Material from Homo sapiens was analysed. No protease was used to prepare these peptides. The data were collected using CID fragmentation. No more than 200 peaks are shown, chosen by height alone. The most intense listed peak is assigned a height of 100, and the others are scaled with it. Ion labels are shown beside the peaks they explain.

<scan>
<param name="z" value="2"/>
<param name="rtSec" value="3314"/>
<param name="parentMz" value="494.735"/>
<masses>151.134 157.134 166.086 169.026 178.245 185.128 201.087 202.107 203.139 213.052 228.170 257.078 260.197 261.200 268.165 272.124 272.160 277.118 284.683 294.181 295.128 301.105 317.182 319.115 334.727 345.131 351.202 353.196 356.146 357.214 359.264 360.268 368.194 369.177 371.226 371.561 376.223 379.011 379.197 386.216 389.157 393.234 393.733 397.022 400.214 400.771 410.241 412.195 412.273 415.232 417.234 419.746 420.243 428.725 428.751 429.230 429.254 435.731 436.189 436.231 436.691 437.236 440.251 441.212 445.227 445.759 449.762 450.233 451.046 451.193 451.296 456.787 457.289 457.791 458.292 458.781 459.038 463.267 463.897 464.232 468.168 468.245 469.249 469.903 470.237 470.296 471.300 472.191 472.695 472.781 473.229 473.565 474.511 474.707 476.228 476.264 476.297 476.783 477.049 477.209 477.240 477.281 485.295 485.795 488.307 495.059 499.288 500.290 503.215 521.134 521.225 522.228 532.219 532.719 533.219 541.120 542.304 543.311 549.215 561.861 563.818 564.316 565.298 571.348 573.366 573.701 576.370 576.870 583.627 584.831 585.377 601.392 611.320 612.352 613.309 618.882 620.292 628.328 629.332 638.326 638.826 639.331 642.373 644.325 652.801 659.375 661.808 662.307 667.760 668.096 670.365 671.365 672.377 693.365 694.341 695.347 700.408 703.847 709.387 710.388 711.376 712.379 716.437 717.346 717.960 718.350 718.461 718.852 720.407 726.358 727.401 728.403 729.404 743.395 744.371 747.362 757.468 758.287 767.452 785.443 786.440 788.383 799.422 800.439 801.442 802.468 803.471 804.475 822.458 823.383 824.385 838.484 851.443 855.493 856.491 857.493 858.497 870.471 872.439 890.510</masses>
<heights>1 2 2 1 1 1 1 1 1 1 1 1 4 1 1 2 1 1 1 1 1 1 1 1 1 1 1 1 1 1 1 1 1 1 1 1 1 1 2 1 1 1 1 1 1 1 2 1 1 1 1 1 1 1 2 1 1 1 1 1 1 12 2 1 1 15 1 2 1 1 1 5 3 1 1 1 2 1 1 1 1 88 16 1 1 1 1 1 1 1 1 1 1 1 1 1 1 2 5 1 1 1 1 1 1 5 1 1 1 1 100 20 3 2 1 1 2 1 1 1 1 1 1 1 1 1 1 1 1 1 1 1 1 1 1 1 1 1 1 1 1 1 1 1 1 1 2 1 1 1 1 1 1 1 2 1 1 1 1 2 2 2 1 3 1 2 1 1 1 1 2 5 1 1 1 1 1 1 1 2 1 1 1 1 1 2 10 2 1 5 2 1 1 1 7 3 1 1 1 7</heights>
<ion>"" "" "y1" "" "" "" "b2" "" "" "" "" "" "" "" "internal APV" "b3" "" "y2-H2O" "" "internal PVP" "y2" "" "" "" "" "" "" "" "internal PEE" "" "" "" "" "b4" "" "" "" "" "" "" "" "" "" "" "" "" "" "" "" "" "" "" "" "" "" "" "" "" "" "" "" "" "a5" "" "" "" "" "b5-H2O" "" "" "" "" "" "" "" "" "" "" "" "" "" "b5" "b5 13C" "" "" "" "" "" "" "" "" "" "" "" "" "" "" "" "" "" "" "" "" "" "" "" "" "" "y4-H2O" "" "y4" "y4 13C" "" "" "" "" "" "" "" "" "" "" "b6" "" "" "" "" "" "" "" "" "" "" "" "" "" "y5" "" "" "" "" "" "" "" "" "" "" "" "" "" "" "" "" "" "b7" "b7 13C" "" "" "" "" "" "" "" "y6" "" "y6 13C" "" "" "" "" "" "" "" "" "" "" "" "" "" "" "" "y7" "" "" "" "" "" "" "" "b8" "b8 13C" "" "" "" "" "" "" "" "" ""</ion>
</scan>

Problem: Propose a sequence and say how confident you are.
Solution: AEAPVPEEF - 99%
Probably mixed in: ALSNLEVKL, 2+, precursor 493.80. Ions: b2 185.128, y2 260.197, b3 272.160, y3 359.264, y4 488.307, b5 499.288, y5 601.392, b6 628.328, b7 727.401, y7 802.468, b8 855.493